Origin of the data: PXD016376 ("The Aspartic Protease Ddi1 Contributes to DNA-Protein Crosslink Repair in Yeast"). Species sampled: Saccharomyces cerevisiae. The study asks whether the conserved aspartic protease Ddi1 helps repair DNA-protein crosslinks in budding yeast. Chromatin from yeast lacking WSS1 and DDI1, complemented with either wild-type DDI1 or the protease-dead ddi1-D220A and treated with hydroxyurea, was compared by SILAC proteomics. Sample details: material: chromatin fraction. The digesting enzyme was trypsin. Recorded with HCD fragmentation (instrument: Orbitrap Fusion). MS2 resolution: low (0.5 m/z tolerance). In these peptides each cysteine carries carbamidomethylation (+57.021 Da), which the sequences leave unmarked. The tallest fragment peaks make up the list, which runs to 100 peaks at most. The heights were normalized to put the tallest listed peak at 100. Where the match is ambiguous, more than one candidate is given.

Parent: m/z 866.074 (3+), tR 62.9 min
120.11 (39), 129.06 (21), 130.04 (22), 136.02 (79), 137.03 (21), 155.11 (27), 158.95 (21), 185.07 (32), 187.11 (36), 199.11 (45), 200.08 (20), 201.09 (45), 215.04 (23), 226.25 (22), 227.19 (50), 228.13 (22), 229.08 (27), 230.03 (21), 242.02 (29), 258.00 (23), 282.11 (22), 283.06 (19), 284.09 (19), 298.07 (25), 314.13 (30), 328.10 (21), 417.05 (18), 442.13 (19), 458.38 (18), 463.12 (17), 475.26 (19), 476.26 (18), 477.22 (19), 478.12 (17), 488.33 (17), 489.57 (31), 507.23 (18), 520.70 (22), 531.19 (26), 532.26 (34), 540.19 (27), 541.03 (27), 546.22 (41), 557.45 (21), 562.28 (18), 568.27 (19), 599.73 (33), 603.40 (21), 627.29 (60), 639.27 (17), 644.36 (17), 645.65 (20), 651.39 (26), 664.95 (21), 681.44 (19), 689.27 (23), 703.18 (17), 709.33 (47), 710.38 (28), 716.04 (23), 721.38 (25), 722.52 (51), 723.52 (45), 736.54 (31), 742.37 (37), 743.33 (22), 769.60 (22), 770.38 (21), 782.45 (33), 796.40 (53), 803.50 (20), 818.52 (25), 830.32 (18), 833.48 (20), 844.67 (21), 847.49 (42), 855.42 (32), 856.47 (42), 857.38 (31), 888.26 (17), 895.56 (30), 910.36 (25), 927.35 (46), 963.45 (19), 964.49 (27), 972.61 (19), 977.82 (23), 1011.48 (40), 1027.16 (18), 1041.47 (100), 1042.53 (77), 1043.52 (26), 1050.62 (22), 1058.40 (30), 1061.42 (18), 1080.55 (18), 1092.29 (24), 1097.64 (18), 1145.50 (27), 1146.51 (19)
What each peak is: 136.02 is imm Y; 187.11 is a2; 215.04 is b2; 475.26 is y4; 546.22 is y5; 709.33 is y6; 710.38 is y6 isotope; 782.45 is b7; 796.40 is y7; 895.56 is b8; 910.36 is y8-NH3; 927.35 is y8; 1058.40 is y9; 1061.42 is b18^2+; 1080.55 is b10-NH3; 1097.64 is b10
Peptide call: TLLKPNDLTTYYDMMSYADNAR (99%)
Mods: none | Formula: C113H174N28O38S2 | Calculated mass: 2595.1985 Da | Matched intensity: 19% | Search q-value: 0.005 | Protein: SAGA complex subunit SPT20 (SPT20, P50875) | Location: 283-304 | Species: Saccharomyces cerevisiae | Precursor neutral mass: 2595.200 Da